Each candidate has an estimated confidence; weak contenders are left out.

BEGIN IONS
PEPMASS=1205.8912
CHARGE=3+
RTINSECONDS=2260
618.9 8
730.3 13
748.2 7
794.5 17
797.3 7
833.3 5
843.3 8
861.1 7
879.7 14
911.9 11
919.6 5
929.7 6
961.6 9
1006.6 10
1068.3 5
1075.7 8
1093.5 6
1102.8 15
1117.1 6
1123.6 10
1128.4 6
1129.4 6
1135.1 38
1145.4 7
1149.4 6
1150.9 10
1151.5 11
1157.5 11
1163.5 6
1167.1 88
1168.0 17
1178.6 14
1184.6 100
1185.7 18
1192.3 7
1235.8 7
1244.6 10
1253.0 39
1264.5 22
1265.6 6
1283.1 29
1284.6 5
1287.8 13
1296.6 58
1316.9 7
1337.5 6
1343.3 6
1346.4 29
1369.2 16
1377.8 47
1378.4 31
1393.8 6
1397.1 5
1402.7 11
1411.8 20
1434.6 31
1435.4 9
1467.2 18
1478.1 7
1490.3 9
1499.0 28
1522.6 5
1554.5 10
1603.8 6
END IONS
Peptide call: TPEYQELYSGDPQWVTESIAGM[Oxidation]AHDGRSM[Oxidation]VTK
Est. probability: 90%
Theoretical neutral mass: 3614.6294 Da
Precursor error: +6.2 ppm
Explained intensity: 46%
Bond coverage: 12 of 31
Source protein: Formate acetyltransferase (C8U37_10827, A0A2T5IKY9)
Residues: 309-340
Organism: Trichococcus patagoniensis
Order taken from the database: T1-Q5, G10-D11, P12-W14, T16-G21, M22-D25, G26-V30
Assigned peaks:
- b6-H2O, 730.3
- b6, 748.2
- y7, 794.5
- b7-H2O, 843.3
- y17^2, 911.9
- y18^2, 961.6
- b9-H2O, 1093.5
- b30^3, 1123.6
- b31^3, 1157.5
- y21^2, 1167.1
- y23^2, 1253.0
- y11, 1264.5
- y11 isotope, 1265.6
- y24^2, 1296.6
- y25-H2O^2, 1369.2
- y25^2, 1377.8
- b25-H2O^2, 1402.7
- b25^2, 1411.8
- y26^2, 1434.6
- y27-H2O^2, 1490.3
- y27^2, 1499.0

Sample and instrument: The sample analysed here came from Trichococcus patagoniensis. Sample conditions: strain: DSM 18806T; material: cells; treatment: growth at 30 °C; extract: French press lysate, in-gel tryptic digest; fraction: gel slice a. Protein cleavage by trypsin. Acquisition: CID on LTQ Orbitrap. The fragment scans are low resolution (about ±0.5 m/z).